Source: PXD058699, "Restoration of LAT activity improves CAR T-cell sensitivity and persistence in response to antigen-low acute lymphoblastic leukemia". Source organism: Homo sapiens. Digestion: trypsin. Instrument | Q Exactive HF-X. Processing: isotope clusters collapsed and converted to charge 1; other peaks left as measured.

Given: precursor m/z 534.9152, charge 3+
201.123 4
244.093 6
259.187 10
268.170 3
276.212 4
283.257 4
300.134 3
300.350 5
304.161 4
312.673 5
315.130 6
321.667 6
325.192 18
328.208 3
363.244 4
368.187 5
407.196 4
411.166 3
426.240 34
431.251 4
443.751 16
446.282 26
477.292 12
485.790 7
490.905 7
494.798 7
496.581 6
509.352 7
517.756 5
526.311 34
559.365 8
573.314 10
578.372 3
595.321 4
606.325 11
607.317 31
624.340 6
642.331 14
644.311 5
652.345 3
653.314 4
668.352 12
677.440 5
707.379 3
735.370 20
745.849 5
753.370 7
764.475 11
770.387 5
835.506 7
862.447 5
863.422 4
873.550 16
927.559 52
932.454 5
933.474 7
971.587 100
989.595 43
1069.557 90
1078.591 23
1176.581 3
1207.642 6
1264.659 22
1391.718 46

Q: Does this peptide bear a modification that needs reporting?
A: Yes, the peptide carries a heavy SILAC label on R3, phosphorylation on S8 and a heavy SILAC label on R13.

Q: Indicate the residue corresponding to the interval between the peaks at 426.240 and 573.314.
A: The step is 147.074; phenylalanine (F) has residue mass 147.068 and matches it.

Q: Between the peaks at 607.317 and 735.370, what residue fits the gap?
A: Observed difference: 128.053. Matching residue: glutamine (Q). Residue mass: 128.059.

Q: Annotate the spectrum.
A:
m/z 268.170: y2
m/z 325.192: y3
m/z 426.240: y4
m/z 573.314: y5
m/z 201.123: b2
m/z 363.244: b3
m/z 607.317: b5
m/z 304.161: b5++
m/z 735.370: b6
m/z 368.187: b6++
m/z 863.422: b7
m/z 642.331: y6-H3PO4
m/z 321.667: y6-H3PO4++
m/z 770.387: y7-H3PO4
m/z 932.454: b8-H3PO4
m/z 707.379: a6

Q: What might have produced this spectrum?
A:
#1 SLR[+6.0201]EDQQS[+79.9663]FTGSR[+6.0201]: 99%

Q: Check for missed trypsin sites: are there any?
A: Missed sites: 0.

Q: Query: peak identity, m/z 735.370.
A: The annotation at m/z 735.370 is b6, which stands for the first 6 residues (SLREDQ), charge 1+.

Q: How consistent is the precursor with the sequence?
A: Compared with the calculated m/z (534.9152), the error amounts to 0.0 ppm.